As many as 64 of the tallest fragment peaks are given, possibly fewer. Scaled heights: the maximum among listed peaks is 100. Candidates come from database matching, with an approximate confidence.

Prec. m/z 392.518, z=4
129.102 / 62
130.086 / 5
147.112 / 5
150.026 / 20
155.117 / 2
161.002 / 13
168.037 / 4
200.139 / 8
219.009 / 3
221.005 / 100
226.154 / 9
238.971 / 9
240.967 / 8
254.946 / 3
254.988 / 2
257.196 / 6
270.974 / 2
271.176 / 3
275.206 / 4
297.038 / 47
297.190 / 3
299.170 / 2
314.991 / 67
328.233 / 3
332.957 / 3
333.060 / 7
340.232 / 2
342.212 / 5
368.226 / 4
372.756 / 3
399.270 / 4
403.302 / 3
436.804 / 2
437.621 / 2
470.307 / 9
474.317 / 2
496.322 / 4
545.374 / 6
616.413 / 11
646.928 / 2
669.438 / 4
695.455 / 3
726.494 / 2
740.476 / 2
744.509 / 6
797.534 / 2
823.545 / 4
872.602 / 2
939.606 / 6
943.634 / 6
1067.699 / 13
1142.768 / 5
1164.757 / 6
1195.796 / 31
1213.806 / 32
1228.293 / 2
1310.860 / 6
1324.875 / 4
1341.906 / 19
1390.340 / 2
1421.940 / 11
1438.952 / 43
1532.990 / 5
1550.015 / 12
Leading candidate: KPKAAKAKKAAAKKK
Confidence: near certain
PTMs: none
Chemical formula: C71H135N23O16
Backbone bonds with an ion: 13 of 14
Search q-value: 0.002
Source protein: Histone H1.5 (H1-5, P16401)
Residues: 212-226
Neutral mass: 1566.043 Da
Order not shown by the fragments: none
Explained peaks: 129.102 -> y(1)-H2O, 130.086 -> y(1)-NH3, 147.112 -> y(1), 226.154 -> b(2), 257.196 -> y(2)-H2O, 271.176 -> internal-KAA, 275.206 -> y(2), 297.190 -> internal-PKA, 328.233 -> internal-KAK, 342.212 -> internal-AAKA, 368.226 -> internal-PKAA, 372.756 -> y(7)++, 399.270 -> internal-KAAK, 403.302 -> y(3), 436.804 -> y(8)++, 474.317 -> b(14)+++, 496.322 -> b(5), 545.374 -> y(5), 616.413 -> y(6), 646.928 -> b(13)++, 695.455 -> b(7), 744.509 -> y(7), 823.545 -> b(8), 872.602 -> y(8), 943.634 -> y(9), 1142.768 -> y(11), 1164.757 -> b(12), 1213.806 -> y(12), 1324.875 -> y(13)-NH3, 1341.906 -> y(13), 1421.940 -> y(14)-NH3, 1438.952 -> y(14)

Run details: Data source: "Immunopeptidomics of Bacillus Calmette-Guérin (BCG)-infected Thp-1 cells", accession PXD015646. Experimental condition: organism: Homo sapiens infected with Mycobacterium bovis BCG; strain: THP-1; material: macrophage-like cells (PMA-differentiated); treatment: infection with BCG-GFP; extract: HLA class I-bound peptides (W6/32 immunoprecipitation); fraction: pooled odd HPLC fractions. Undigested sample; no protease applied. The experiment used Orbitrap Fusion Lumos as its mass spectrometer.